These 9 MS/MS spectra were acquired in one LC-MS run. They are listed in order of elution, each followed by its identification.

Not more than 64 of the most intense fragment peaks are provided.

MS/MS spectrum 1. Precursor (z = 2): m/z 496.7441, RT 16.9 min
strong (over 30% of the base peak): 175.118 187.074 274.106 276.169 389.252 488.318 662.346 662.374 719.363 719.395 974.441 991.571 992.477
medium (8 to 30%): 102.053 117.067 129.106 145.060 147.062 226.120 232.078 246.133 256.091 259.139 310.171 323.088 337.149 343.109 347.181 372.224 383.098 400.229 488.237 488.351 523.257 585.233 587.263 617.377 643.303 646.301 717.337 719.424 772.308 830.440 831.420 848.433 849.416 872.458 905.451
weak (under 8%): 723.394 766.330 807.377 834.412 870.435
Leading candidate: SGEGC[+71.0371]VITR (strong)
Organism: Mus musculus
Marked peaks: 117.067 a2; 145.060 b2; 175.118 y1; 187.074 internal GE; 232.078 internal GC[+71.0371]; 256.091 b3-H2O; 259.139 y2-NH3; 274.106 b3; 276.169 y2; 372.224 y3-NH3; 389.252 y3; 488.237 p-NH3++; 488.318 y4; 662.374 y5; 717.337 b7; 719.395 y6; 848.433 y7; 905.451 y8

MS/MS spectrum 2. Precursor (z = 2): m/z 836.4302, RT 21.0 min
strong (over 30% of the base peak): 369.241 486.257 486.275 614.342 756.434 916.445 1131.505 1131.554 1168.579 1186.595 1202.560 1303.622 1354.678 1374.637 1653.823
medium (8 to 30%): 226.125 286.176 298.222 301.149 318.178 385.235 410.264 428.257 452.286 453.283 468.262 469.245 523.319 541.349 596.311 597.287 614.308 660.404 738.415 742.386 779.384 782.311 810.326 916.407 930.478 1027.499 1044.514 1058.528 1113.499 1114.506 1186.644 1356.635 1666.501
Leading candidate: ALLATASQC[+71.0371]QQPAGNK (strong)
Organism: Mus musculus
Marked peaks: 286.176 internal LAT; 301.149 y3-NH3; 318.178 y3; 452.286 b5-H2O; 469.245 y5-NH3; 486.275 y5; 523.319 b6-H2O; 738.415 b8-H2O; 742.386 y7; 756.434 b8; 916.445 y8; 930.478 b9; 1058.528 b10; 1113.499 y10-H2O; 1114.506 y10-NH3; 1131.505 y10; 1168.579 b11-H2O; 1186.595 b11; 1202.560 y11; 1303.622 y12; 1354.678 b13; 1356.635 y13-H2O; 1374.637 y13

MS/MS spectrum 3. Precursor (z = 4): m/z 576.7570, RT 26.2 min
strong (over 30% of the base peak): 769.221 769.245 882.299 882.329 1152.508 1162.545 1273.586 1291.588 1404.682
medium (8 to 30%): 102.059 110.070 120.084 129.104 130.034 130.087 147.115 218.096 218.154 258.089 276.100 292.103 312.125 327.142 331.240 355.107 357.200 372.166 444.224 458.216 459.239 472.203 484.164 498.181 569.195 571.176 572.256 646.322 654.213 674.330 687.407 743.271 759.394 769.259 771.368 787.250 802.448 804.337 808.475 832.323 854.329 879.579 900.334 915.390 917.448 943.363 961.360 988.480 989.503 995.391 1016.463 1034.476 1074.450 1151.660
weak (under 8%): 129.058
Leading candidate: EC[+71.0371]C[+71.0371]HGDLLEC[+71.0371]ADDRAELAK (strong)
Organism: Mus musculus
Marked peaks: 110.070 imm. H; 129.104 y1-H2O; 130.087 y1-NH3; 147.115 y1; 218.154 y2; 276.100 a2; 331.240 y3; 459.239 y8++; 484.164 internal C[+71.0371]HGD; 572.256 p-H2O++++; 654.213 b5-H2O; 687.407 y6; 759.394 y13++; 769.245 b6-H2O; 787.250 b6; 802.448 y7; 882.329 b7-H2O; 900.334 b7; 995.391 b8-H2O; 1152.508 p++; 1162.545 y10; 1273.586 y11-H2O; 1291.588 y11; 1404.682 y12

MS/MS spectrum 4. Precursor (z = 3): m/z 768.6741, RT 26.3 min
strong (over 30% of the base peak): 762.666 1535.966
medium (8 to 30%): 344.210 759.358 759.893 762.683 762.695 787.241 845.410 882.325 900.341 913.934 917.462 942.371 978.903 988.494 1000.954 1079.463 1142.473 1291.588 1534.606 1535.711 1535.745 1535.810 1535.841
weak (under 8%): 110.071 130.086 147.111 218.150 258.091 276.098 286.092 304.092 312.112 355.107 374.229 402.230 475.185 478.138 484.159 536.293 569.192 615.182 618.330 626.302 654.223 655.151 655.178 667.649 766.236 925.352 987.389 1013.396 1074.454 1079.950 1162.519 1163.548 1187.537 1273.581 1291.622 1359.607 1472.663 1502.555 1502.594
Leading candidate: EC[+71.0371]C[+71.0371]HGDLLEC[+71.0371]ADDRAELAK (strong)
Organism: Mus musculus
Marked peaks: 110.071 imm. H; 130.086 y1-NH3; 147.111 y1; 218.150 y2; 276.098 a2; 304.092 b2; 344.210 y6++; 478.138 b3; 484.159 internal C[+71.0371]HGD; 654.223 b5-H2O; 762.666 p-H2O+++; 787.241 b6; 845.410 y15++; 882.325 b7-H2O; 900.341 b7; 913.934 y16++; 917.462 y8; 987.389 b16++; 988.494 y9; 1000.954 y17++; 1013.396 b8; 1079.463 b18++; 1142.473 b9; 1273.581 y11-H2O; 1291.588 y11; 1502.555 b12

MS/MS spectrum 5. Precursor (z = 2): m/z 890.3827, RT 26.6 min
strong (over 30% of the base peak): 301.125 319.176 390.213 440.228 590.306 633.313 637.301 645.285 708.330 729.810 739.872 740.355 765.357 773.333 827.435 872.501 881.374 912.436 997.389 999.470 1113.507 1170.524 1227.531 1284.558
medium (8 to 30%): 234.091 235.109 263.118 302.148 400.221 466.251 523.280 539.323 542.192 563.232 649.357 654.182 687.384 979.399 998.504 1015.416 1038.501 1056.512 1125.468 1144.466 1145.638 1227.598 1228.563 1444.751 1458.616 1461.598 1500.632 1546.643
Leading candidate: FSSC[+71.0371]GGGGGSFGAGGGFGSR (strong)
Organism: Homo sapiens
Marked peaks: 235.109 b2; 302.148 y3-NH3; 319.176 y3; 637.301 y7; 708.330 y8; 729.810 y17++; 765.357 y9; 773.333 y18++; 881.374 p-H2O++; 912.436 y10; 997.389 b11-H2O; 999.470 y11; 1113.507 y13; 1170.524 y14; 1227.531 y15; 1284.558 y16; 1458.616 y17; 1461.598 b17

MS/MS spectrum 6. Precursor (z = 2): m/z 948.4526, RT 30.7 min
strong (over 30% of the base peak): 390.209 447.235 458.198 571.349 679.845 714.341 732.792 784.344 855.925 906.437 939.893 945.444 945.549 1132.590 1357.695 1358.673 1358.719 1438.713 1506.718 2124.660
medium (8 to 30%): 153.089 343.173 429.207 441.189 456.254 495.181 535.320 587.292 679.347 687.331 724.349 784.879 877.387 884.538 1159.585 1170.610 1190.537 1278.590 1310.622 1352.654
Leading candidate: ADRDQYELLC[+71.0371]LDNTR (strong)
Organism: Mus musculus
Marked peaks: 343.173 b3; 390.209 y3; 458.198 b4; 687.331 b11-H2O++; 1278.590 b10; 1310.622 y10; 1438.713 y11; 1506.718 b12

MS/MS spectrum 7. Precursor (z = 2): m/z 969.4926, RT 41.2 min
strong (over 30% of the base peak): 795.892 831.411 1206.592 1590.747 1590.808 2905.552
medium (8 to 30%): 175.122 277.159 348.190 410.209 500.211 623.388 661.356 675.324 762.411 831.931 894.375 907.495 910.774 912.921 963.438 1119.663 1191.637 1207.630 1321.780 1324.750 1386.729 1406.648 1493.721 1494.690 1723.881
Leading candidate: YIAPC[+71.0371]LDSELTEFPLR (strong)
Organism: Mus musculus
Marked peaks: 348.190 b3; 661.356 y5; 762.411 y6; 795.892 y13++; 831.411 y14++; 1206.592 y10; 1406.648 b12; 1493.721 y12

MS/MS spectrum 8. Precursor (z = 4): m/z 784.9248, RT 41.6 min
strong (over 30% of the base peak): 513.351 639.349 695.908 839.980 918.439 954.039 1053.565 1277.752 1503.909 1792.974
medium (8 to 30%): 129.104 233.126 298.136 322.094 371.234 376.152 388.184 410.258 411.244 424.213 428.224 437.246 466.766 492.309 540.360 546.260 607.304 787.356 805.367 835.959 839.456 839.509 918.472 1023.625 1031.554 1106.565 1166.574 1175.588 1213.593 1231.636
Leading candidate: KDGSASGTTLLEALDC[+71.0371]ILPPTRPTDKPLR (strong)
Organism: Mus musculus
Marked peaks: 388.184 b4; 513.351 y4; 546.260 b6; 607.304 b13-H2O++; 695.908 y12++; 787.356 b9-H2O; 805.367 b9; 918.439 b10; 1031.554 b11; 1053.565 y18++; 1213.593 b13-H2O; 1231.636 b13; 1277.752 y11; 1503.909 y13; 1792.974 y15

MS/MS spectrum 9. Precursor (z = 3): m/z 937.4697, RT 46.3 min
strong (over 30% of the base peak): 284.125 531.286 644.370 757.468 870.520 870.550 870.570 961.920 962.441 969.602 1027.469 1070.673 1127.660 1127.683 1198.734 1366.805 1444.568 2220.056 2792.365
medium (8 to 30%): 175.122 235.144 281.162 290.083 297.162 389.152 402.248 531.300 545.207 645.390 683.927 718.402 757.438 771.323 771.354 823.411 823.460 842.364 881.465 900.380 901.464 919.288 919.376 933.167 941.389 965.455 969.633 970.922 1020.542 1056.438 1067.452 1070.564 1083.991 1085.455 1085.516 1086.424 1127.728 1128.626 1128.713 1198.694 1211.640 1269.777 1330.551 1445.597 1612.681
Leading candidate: DC[+71.0371]VGPEVENAC[+71.0371]ANPAAGTVILLENLR (strong)
Organism: Mus musculus
Marked peaks: 175.122 y1; 284.125 internal GPE; 290.083 b2; 389.152 b3; 402.248 y3; 531.286 y4; 644.370 y5; 757.468 y6; 771.323 b7; 870.550 y7; 900.380 b8; 969.602 y8; 1020.542 y19++; 1067.452 b10-H2O; 1070.673 y9; 1085.455 b10; 1127.683 y10; 1198.734 y11; 1211.640 y23++; 1269.777 y12; 1330.551 b12; 1366.805 y13; 1444.568 b13; 1612.681 b15

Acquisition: Material from Mus musculus was analysed. The sample: strain: C57BL/6J; material: periodontal ligament, mesial side (compression); treatment: orthodontic tooth movement (Ni-Ti coil spring, 25 gf); time: 14 days. For digestion, trypsin was used. Spectra from TripleTOF 5600.